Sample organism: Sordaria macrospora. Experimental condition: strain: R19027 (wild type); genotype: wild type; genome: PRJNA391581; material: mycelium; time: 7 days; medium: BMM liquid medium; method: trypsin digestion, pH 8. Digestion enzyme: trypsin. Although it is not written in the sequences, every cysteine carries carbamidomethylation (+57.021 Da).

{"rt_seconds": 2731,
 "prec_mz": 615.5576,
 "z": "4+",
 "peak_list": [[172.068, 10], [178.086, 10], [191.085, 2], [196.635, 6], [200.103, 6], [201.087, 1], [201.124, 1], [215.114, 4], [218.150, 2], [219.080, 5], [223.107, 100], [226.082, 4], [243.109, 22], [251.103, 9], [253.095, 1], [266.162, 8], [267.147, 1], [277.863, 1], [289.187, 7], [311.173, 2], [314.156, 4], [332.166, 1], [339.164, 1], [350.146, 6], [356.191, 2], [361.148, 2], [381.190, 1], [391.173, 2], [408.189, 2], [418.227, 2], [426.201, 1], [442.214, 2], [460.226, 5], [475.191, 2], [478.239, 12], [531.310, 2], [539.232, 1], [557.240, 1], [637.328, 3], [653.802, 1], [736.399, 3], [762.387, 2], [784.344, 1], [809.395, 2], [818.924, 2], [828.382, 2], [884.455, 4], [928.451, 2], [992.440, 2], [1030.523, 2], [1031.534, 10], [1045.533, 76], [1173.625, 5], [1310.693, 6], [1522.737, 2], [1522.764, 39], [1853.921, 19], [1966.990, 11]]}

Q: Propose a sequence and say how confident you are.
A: SYNGAISMLPDHKPCGTVLEAAK (secure, 99%)

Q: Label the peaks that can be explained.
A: 223.107 [a2], 1045.533 [y10], 1522.764 [y14], 243.109 [internal-NGA], 1853.921 [y17], 478.239 [internal-PDHK], 1966.990 [y18], 251.103 [b2], 266.162 [y5^2+], 289.187 [y3], 1310.693 [y12], 350.146 [internal-PDH], 1173.625 [y11], 219.080 [internal-SM], 191.085 [internal-SM-CO], 218.150 [y2], 418.227 [y4], 356.191 [internal-NGAI], 475.191 [b5-H2O], 531.310 [y5], 201.087 [internal-EA], 381.190 [internal-DHK], 201.124 [y2-NH3], 253.095 [internal-DH]

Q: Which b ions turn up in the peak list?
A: b2.

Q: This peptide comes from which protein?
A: Alkaline phosphatase (SMACR_01952, A0A8S8ZLL2), residues 163 to 185.